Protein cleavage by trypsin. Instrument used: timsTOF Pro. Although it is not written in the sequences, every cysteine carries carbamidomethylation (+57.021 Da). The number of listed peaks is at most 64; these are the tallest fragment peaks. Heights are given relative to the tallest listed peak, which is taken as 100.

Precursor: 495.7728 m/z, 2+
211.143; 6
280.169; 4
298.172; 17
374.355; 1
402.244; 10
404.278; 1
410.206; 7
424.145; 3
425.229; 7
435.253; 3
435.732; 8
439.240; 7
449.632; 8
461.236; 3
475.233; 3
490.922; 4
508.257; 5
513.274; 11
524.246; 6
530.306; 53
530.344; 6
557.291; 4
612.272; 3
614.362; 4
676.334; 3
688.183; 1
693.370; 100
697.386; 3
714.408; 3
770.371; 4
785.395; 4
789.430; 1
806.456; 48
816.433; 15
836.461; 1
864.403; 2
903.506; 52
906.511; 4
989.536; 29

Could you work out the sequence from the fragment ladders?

The neutral mass of the precursor (m/z 495.7728, 2+) is 989.531 Da.

y ions in order from the C-terminus, measured from water plus a proton (19.018):
y(n) 402.244: +383.226 = residues not identified by this step
y(n) 530.306: +128.062 = Q
y(n) 693.370: +163.064 = Y
y(n) 806.456: +113.086 = L/I
y(n) 903.506: +97.050 = P
The whole peptide (MH+) lies 87.03 above the last y ion, matching S

Here is the b series, read from the N-terminus and starting from a proton (1.007):
b(n) 298.172: +297.165 = residues not identified by this step
b(n) 461.236: +163.064 = Y
b(n) 816.433: +355.197 = residues not identified by this step
Remainder from the last b ion to MH+ minus water: 156.09 = R

From b 816.433, y 402.244 and the neutral mass: 227.13 = a mass that would fit A + R, or L/I + N, or Q + V

Result: SPLYQ<227.13>R, incomplete where a mass is shown. Each L may be isoleucine.

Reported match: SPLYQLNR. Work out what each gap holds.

LN weighs 227.127, for the gap of 227.13.
The whole peptide comes to 989.529 Da, against 989.531 measured.

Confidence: secure
Assignments:
- 402.244: y3
- 530.306: y4
- 693.370: y5
- 806.456: y6
- 903.506: y7
- 298.172: b3
- 461.236: b4
- 816.433: b7
- 513.274: y4-NH3
- 676.334: y5-NH3
- 789.430: y6-NH3
- 280.169: b3-H2O
- 211.143: internal-PL